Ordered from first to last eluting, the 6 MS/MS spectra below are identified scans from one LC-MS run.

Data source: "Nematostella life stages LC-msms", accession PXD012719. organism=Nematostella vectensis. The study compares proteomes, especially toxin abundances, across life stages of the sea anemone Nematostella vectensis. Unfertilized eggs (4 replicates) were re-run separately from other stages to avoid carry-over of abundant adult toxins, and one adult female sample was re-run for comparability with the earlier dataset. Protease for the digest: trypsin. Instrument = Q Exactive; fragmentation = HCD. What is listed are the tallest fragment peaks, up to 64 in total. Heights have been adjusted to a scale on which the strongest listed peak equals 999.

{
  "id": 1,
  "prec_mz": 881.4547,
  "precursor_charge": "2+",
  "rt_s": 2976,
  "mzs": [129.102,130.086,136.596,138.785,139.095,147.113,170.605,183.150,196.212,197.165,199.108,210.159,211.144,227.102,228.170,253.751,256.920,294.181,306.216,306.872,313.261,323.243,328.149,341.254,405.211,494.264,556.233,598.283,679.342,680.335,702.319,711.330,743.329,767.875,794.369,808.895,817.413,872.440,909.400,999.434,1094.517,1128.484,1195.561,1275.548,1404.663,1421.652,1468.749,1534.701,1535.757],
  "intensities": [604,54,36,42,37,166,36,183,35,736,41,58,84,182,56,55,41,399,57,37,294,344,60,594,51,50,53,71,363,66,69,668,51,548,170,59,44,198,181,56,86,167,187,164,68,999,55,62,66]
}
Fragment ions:
147.11: y1 +K
294.18: y2 +F
494.26: y4 +AE
679.34: y6 +GQ
794.37: y7 +D
909.40: y8 +D
1094.52: y10 +GK
1195.56: y11 +T
598.28: y11++
1421.65: y13 +PE
711.33: y13++
767.88: y14++ +L
817.41: y15++ +V
228.17: b2 +KV
341.25: b3 +L
1468.75: b14
129.10: y1-H2O
130.09: y1-NH3
405.21: y3-H2O
702.32: y13-H2O++
808.90: y15-NH3++
210.16: b2-H2O
211.14: b2-NH3
323.24: b3-H2O
313.26: a3
872.44: precursor-H2O++
199.11: internal-PE-CO
227.10: internal-PE
328.15: internal-PET
Assignment: KVLPETGKDDGQAEFK
Reliability: 0.99

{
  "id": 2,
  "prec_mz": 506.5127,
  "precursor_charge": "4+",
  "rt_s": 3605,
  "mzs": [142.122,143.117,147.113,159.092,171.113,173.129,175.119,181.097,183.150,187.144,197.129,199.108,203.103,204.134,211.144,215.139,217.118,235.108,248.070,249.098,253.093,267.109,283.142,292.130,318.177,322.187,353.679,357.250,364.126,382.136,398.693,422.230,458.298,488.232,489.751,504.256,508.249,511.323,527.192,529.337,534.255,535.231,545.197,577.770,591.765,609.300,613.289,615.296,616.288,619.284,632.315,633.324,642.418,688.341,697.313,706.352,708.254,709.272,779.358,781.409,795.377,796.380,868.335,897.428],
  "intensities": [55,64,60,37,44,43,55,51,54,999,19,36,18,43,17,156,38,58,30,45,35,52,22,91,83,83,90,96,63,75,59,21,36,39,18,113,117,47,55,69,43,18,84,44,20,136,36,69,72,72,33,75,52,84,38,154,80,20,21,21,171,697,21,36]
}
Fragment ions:
147.11: y1 +K
357.25: y3 +PI
458.30: y4 +T
529.34: y5 +A
642.42: y6 +I
248.07: b2 +SC(cam)
535.23: b9++
591.77: b10++ +I
511.32: y5-H2O
Assignment: SC(cam)YRGDKDSIAQIATPIK
Reliability: 0.90

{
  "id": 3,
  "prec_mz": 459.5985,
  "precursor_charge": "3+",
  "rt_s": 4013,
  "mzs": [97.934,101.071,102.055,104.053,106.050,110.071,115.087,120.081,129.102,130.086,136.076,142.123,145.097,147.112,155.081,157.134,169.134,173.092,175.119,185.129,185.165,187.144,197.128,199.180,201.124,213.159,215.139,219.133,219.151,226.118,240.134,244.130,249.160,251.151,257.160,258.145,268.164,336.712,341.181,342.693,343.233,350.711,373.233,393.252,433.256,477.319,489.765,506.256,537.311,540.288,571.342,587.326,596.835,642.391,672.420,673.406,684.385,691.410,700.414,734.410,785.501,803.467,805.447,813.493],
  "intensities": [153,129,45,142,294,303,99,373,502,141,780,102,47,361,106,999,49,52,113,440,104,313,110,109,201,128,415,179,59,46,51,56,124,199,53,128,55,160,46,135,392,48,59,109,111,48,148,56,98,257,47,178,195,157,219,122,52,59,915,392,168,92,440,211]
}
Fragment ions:
147.11: y1 +K
268.16: y4++ +FIQ
489.77: y8++
540.29: y9++ +T
596.84: y10++ +I
185.13: b2 +AL
129.10: y1-H2O
130.09: y1-NH3
257.16: y2-H2O
258.15: y2-NH3
157.13: a2
101.07: Q immonium
102.06: E immonium
120.08: F immonium
Assignment: ALITAEKDFIQK
Reliability: 0.90

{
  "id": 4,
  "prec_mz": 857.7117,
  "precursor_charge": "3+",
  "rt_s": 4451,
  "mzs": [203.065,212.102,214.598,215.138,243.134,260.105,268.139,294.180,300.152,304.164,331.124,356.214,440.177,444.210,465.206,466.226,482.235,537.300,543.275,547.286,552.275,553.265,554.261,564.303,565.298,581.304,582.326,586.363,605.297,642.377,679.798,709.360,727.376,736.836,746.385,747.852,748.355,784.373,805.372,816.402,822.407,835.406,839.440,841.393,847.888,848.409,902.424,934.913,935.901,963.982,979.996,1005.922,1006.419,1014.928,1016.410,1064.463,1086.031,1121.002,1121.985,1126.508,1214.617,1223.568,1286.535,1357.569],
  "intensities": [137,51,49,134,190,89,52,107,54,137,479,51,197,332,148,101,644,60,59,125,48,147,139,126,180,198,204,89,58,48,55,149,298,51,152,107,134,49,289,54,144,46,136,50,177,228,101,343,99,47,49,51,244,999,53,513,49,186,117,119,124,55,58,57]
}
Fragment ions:
586.36: y5
746.39: y6 +C(cam)
1223.57: y10
747.85: y12++ +RD
805.37: y13++ +D
934.91: y16++ +GSD
1014.93: y17++ +C(cam)
1064.46: y18++ +V
1121.00: y19++ +L
203.07: b2 +SD
331.12: b3 +Q
444.21: b4 +L
543.28: b5 +V
1005.92: y17-H2O++
1006.42: y17-NH3++
260.11: internal-VC(cam)
748.36: y12++ isotope
Assignment: SDQLVC(cam)GSDDRDYANEC(cam)VLQAR
Reliability: 0.90

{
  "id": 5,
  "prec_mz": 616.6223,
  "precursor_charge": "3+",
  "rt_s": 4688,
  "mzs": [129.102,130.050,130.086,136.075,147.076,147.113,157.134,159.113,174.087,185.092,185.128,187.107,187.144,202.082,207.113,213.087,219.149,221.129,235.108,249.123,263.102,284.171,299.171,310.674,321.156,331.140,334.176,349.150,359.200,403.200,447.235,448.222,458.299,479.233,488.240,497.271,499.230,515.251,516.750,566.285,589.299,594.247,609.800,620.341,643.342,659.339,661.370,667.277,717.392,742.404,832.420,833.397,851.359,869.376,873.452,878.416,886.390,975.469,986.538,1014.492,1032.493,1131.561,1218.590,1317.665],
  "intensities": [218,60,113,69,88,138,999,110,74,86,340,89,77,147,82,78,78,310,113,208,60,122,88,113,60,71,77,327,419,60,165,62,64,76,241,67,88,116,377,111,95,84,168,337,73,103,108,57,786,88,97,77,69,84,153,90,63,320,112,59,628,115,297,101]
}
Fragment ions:
147.11: y1 +K
620.34: y6
310.67: y6++
717.39: y7 +P
359.20: y7++
832.42: y8 +D
667.28: b5
869.38: b7 +TT
129.10: y1-H2O
130.09: y1-NH3
851.36: b7-H2O
136.08: Y immonium
Assignment: MKDYETTFDPPASAFK
Reliability: 0.90
Likely also present: AINSFVSVGPGC(cam)TIYHK (3+, m/z 617.31): b2 185.13, y2 284.17, b3 299.17, y3 447.24, y5 661.37, y7 878.42, y8 975.47, y9 1032.49, y10 1131.56, y11 1218.59, y12 1317.67

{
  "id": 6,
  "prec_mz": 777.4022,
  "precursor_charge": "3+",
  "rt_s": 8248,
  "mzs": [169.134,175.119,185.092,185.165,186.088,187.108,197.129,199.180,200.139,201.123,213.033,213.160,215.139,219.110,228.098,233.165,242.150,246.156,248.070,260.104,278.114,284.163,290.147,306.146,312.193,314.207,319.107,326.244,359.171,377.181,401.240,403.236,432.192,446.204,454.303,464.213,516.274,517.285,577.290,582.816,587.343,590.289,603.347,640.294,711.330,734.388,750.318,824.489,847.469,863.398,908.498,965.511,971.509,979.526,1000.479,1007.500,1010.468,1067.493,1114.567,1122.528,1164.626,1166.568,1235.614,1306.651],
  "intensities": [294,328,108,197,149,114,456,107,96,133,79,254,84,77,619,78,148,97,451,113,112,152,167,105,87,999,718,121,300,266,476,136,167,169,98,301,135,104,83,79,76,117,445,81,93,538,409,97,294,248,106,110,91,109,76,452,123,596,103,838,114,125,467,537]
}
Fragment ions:
175.12: y1 +R
246.16: y2 +A
590.29: y5 +SQE
750.32: y6 +C(cam)
863.40: y7 +L
1010.47: y8 +F
1067.49: y9 +G
1166.57: y10 +V
213.16: b2 +LV
326.24: b3 +L
454.30: b4 +Q
1164.63: b11
185.17: a2
640.29: internal-PEDIAN
Assignment: LVLQPEDIANAVGFLC(cam)SQEAR
Reliability: 0.99